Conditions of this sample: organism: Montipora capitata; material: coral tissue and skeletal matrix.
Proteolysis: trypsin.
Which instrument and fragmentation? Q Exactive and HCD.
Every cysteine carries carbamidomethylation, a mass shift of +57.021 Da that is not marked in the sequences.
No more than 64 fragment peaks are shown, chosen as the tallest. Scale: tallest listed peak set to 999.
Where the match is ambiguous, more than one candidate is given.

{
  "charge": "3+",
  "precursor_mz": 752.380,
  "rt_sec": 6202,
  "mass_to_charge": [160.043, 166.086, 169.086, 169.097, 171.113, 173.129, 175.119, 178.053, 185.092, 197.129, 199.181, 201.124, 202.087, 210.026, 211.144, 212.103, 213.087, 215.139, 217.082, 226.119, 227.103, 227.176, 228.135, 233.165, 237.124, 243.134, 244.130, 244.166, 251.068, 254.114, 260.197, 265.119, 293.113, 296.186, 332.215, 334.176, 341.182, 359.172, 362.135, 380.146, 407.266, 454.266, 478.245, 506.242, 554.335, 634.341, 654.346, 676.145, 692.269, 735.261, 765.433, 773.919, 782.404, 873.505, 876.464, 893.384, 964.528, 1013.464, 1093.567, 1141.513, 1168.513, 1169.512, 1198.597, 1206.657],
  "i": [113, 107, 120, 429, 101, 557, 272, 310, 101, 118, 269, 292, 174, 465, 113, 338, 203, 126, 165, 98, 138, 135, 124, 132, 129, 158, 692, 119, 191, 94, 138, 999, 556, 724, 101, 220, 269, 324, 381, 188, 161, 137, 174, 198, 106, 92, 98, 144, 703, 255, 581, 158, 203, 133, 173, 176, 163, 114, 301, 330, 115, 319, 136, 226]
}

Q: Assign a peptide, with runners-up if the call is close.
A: YESITDPDKIEAQPNFFIK
ID confidence: confident

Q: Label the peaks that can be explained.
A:
260.197 y2
265.119 a2
293.113 b2
341.182 int(PDK)
359.172 int(PNF)
362.135 b3-H2O
380.146 b3
407.266 y3
454.266 int(PDKI)
506.242 int(PNFF)
554.335 y4
654.346 int(PDKIEA)
765.433 y6
773.919 y13^2
876.464 y7-NH3
964.528 y8
1093.567 y9
1206.657 y10

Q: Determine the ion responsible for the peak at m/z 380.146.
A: That's b3 at m/z 380.146, in other words the first 3 residues (YES), charge 1+.

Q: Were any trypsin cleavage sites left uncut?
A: The missed-cleavage count is 1, with no cut after K9.